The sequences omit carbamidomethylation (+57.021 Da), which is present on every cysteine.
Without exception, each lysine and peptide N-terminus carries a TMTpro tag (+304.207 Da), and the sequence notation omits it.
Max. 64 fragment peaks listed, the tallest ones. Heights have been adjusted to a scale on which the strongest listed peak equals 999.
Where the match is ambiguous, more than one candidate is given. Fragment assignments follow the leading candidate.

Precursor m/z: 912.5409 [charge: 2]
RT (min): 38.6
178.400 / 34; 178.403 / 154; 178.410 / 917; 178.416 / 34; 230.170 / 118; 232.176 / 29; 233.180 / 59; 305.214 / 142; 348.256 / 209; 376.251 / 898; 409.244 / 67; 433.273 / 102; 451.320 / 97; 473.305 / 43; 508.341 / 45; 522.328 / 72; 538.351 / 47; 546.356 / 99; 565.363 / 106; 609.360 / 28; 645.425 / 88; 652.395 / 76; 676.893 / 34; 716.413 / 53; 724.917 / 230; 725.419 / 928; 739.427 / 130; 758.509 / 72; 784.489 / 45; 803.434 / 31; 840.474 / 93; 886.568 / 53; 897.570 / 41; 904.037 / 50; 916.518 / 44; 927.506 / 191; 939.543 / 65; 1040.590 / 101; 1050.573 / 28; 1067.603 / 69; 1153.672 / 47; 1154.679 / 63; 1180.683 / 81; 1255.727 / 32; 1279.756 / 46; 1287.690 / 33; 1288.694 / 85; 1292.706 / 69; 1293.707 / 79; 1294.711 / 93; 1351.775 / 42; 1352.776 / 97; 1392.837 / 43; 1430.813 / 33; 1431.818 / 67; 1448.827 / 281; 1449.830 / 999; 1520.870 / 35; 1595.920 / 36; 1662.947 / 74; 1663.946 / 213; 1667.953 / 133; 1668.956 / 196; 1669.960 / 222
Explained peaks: y1 +K (451.320), y2 +G (508.341), y3 +G (565.363), y4 +S (652.395), y5 +S (739.427), y6 +T (840.474), y7 +S (927.506), y8 +L (1040.590), y9 +L (1153.672), y11 +PT (1351.775), y12 +P (1448.827), y12 2+ (724.917), b1 +A (376.251), b2 +P (473.305), b5 +PTL (784.489), b6 +L (897.570), y12-H2O (1430.813), b9-H2O (1154.679), a1 (348.256), internal PPTL (409.244), internal PPTLL (522.328), internal PPTLLS (609.360), whole tag (305.214)
Candidates, best first:
#1 APPTLLSTSSGGK (0.99)
PTMs: only the fixed ones; Precursor mass error: +1.3 ppm; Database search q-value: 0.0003; Measured neutral mass: 1823.067 Da

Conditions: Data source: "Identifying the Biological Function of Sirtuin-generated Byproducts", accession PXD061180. The origin of the sample is Homo sapiens. Sample details: strain: HCT116; material: cell lysate; extract: soluble fraction after 48-58 °C heat gradient; multiplexed treatments: water control, O-acetyl-ADP-ribose, ADP-ribose, nicotinamide, NAD, AMP (1 mM each). Peptides were generated by digestion with trypsin. Fragmentation by HCD; spectra measured on Orbitrap Fusion Lumos.